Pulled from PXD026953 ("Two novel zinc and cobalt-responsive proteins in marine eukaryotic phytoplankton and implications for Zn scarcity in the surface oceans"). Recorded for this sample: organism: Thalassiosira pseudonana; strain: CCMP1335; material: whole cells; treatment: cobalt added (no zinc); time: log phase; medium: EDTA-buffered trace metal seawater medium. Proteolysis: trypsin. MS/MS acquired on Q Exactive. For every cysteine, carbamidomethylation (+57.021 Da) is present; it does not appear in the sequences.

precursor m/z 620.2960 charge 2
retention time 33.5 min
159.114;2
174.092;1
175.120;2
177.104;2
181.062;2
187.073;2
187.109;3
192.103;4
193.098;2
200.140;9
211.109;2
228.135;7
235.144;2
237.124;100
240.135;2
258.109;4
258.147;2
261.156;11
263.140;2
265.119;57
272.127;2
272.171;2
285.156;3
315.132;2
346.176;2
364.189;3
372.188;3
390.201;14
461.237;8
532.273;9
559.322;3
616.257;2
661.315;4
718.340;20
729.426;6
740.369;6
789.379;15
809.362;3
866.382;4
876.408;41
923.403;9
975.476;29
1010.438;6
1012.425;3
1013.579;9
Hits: {"TYVSAGEAAEGGK": 0.99}
Modified residues: none
Chemical formula: C52H82N14O21
Precursor error: -0.4 ppm
Bond coverage: 9 of 12
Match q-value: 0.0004
Source protein: Uncharacterized protein (THAPSDRAFT_bd208, B8LDY3)
Residues: 36-48
Observed mass: 1238.577 Da
Stretches of unproven order: T1-Y2, G11-K13
Peak annotations:
187.073: internal GE
187.109: y2-NH3
235.144: internal YV-CO
237.124: a2
240.135: internal VSA-H2O
258.109: internal AGE
258.147: internal VSA
261.156: y3
263.140: internal YV
265.119: b2
272.127: internal EAA
315.132: internal AEGG
346.176: b3-H2O
364.189: b3
372.188: y4-H2O
390.201: y4
461.237: y5
532.273: y6
661.315: y7
718.340: y8
789.379: y9
876.408: y10
975.476: y11